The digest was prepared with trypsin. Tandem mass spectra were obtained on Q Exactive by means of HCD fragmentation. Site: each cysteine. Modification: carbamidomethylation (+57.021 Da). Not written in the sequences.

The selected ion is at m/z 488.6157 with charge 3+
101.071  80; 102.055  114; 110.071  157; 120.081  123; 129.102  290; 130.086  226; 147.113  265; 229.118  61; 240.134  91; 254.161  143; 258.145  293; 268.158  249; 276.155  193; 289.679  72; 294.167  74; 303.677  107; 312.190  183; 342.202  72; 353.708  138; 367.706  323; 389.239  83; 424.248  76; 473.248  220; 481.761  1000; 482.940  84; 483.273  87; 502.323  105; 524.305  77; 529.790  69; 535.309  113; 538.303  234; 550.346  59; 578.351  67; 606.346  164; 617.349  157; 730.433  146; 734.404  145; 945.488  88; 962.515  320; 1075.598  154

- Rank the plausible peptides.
  * HRLQAQLDLIEK	99%

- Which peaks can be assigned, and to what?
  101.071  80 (imm(Q)); 102.055  114 (imm(E)); 110.071  157 (imm(H)); 120.081  123 (?); 129.102  290 (y(1)-H2O); 130.086  226 (y(1)-NH3); 147.113  265 (y(1)); 229.118  61 (int LD); 240.134  91 (?); 254.161  143 (?); 258.145  293 (y(2)-H2O); 268.158  249 (b(4)^2+); 276.155  193 (y(2)); 289.679  72 (?); 294.167  74 (b(2)); 303.677  107 (b(5)^2+); 312.190  183 (?); 342.202  72 (int LDL); 353.708  138 (?); 367.706  323 (b(6)^2+); 389.239  83 (y(3)); 424.248  76 (b(7)^2+); 473.248  220 (b(8)-NH3^2+); 481.761  1000 (b(8)^2+); 482.940  84 (precursor-NH3^3+); 483.273  87 (precursor-NH3^3+ isotope); 502.323  105 (y(4)); 524.305  77 (?); 529.790  69 (b(9)-NH3^2+); 535.309  113 (b(4)); 538.303  234 (b(9)^2+); 550.346  59 (?); 578.351  67 (a(5)); 606.346  164 (b(5)); 617.349  157 (y(5)); 730.433  146 (y(6)); 734.404  145 (b(6)); 945.488  88 (b(8)-NH3); 962.515  320 (b(8)); 1075.598  154 (b(9))